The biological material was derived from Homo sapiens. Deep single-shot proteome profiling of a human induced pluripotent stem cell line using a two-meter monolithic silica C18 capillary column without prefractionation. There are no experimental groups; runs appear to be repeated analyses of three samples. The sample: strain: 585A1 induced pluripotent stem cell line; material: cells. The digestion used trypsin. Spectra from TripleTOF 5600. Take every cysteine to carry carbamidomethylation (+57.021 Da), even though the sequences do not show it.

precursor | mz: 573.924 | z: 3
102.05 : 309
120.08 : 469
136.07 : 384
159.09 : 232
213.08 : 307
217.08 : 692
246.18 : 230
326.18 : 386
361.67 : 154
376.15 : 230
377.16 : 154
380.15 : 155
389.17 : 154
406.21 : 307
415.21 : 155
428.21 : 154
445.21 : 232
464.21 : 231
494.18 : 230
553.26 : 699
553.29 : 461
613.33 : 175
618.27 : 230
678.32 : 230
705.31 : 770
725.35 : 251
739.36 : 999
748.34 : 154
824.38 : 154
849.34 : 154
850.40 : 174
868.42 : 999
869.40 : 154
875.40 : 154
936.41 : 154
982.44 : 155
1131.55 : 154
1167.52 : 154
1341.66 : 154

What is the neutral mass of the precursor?
1718.750 Da, the result of (m/z minus 1.00728) times 3.

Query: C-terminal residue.
K, that is, lysine.

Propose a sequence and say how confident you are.
SEYPDLFEWFCVK
Assignment confidence: 99%
Other candidates: nothing close

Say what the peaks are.
246.18 -> y2, 406.21 -> y3, 739.36 -> y5, 868.42 -> y6, 380.15 -> b3, 705.31 -> b6, 1167.52 -> b9, 361.67 -> y5-17^2, 850.40 -> y6-18

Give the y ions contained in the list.
y2, y3, y5 and y6.